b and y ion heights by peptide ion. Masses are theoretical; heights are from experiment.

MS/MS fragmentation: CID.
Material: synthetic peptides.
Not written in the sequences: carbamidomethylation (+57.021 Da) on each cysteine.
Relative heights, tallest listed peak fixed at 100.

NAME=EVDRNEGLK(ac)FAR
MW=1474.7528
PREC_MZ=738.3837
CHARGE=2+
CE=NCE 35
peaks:
566.815 (100) [y9++];
673.862 (43) [y11++];
733.436 (38) [y6+];
976.521 (23) [y8+];
1301.648 (20) [b11+];
1230.611 (16) [b10+];
1083.543 (14) [b9+];
563.330 (13) [y4+];
862.478 (13) [y7+];
624.328 (8) [y10++];
393.224 (7) [y3+];
500.246 (7) [b4+];
913.437 (7) [b8+];
614.289 (5) [b5+];
615.809 (4) [b10++];
676.414 (4) [y5+];
246.156 (3) [y2+];
651.328 (3) [b11++];
229.118 (2) [b2+];
400.680 (2) [b7++];
542.275 (2) [b9++];
743.332 (2) [b6+];
800.353 (2) [b7+];
372.170 (1) [b6++];
1346.718 (1) [y11+]
$$$$

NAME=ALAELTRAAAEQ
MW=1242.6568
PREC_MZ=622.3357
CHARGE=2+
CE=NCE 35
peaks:
897.515 (100) [b9+];
968.552 (53) [b10+];
1097.595 (42) [b11+];
347.156 (32) [y3+];
755.441 (22) [b7+];
489.230 (16) [y5+];
746.379 (16) [y7+];
826.478 (15) [b8+];
599.340 (14) [b6+];
549.301 (12) [b11++];
276.119 (11) [y2+];
645.331 (10) [y6+];
859.463 (9) [y8+];
418.193 (8) [y4+];
498.292 (8) [b5+];
530.275 (8) [y10++];
484.780 (7) [b10++];
449.261 (6) [b9++];
586.817 (5) [y11++];
988.506 (4) [y9+];
385.208 (3) [b4+];
1059.543 (3) [y10+];
256.166 (2) [b3+];
413.743 (2) [b8++];
430.235 (2) [y8++];
494.757 (1) [y9++]
$$$$

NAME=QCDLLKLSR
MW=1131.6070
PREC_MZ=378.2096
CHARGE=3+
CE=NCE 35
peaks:
365.253 (100) [y6++];
422.766 (63) [y7++];
308.711 (41) [y5++];
252.169 (35) [y4++];
503.330 (27) [y4+];
262.151 (21) [y2+];
375.235 (6) [y3+];
436.239 (6) [b7++];
502.781 (6) [y8++];
404.123 (3) [b3+];
479.755 (2) [b8++];
616.414 (2) [y5+];
630.292 (2) [b5+];
289.096 (1) [b2+];
517.208 (1) [b4+]
$$$$

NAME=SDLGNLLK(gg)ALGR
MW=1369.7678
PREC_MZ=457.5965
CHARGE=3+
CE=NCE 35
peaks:
584.862 (100) [y10++];
528.320 (77) [y9++];
329.703 (70) [y5++];
416.262 (36) [y4+];
232.140 (26) [y2+];
345.224 (24) [y3+];
386.245 (20) [y6++];
203.066 (19) [b2+];
478.264 (12) [b8++];
570.325 (11) [b10++];
442.787 (10) [y7++];
513.783 (9) [b9++];
316.150 (8) [b3+];
600.299 (8) [b6+];
175.119 (7) [y1+];
499.809 (7) [y8++];
642.375 (7) [y11++];
713.383 (7) [b7+];
658.399 (5) [y5+];
487.215 (3) [b5+];
373.172 (2) [b4+];
1026.558 (1) [b9+]
$$$$

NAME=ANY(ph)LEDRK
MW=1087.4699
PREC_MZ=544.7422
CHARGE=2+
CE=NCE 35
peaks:
303.214 (100) [y2+];
429.117 (75) [b3+];
786.271 (59) [b6+];
509.224 (58) [y7++];
660.367 (53) [y5+];
452.202 (47) [y6++];
418.241 (39) [y3+];
942.372 (33) [b7+];
903.397 (24) [y6+];
671.244 (22) [b5+];
471.689 (13) [b7++];
186.087 (8) [b2+];
330.687 (4) [y5++];
1017.440 (2) [y7+]
$$$$

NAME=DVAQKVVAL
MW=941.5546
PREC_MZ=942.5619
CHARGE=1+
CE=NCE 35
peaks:
740.430 (100) [b7+];
811.467 (83) [b8+];
641.362 (74) [b6+];
542.293 (16) [b5+];
414.198 (12) [b4+];
827.535 (7) [y8+];
529.371 (5) [y5+];
728.466 (5) [y7+];
657.429 (4) [y6+];
286.140 (2) [b3+]
$$$$

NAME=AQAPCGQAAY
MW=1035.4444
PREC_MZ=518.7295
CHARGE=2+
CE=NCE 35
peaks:
509.235 (100) [y5+];
855.378 (26) [b9+];
766.319 (19) [y7+];
182.081 (18) [y1+];
368.193 (18) [b4+];
200.103 (15) [b2+];
452.214 (10) [y4+];
271.140 (9) [b3+];
784.341 (7) [b8+];
713.304 (5) [b7+];
253.118 (4) [y2+];
528.224 (4) [b5+];
324.155 (3) [y3+];
585.245 (3) [b6+];
837.356 (3) [y8+];
669.266 (1) [y6+]
$$$$

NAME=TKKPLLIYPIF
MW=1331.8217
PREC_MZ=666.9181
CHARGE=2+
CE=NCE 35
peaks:
584.379 (100) [b10++];
957.613 (78) [b8+];
794.550 (55) [b7+];
539.286 (44) [y4+];
376.223 (29) [y3+];
527.837 (24) [b9++];
975.591 (10) [y8+];
681.466 (7) [b6+];
568.382 (5) [b5+];
1167.750 (5) [b10+];
358.245 (4) [b3+];
1054.666 (4) [b9+];
279.170 (3) [y2+];
652.370 (3) [y5+];
1103.686 (3) [y9+];
230.150 (2) [b2+];
479.310 (2) [b8++];
552.347 (2) [y9++];
765.455 (2) [y6+];
616.394 (1) [y10++]
$$$$

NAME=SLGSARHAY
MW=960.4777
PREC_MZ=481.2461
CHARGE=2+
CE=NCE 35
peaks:
381.188 (100) [y7++];
390.709 (99) [b8++];
761.369 (99) [y7+];
709.374 (33) [b7+];
355.191 (26) [b7++];
201.123 (19) [b2+];
253.118 (17) [y2+];
437.730 (16) [y8++];
617.315 (16) [y5+];
182.081 (11) [y1+];
704.347 (11) [y6+];
546.278 (8) [y4+];
572.315 (8) [b6+];
352.677 (7) [y6++];
780.411 (5) [b8+];
258.145 (4) [b3+];
345.177 (2) [b4+];
416.214 (2) [b5+];
309.161 (1) [y5++]
$$$$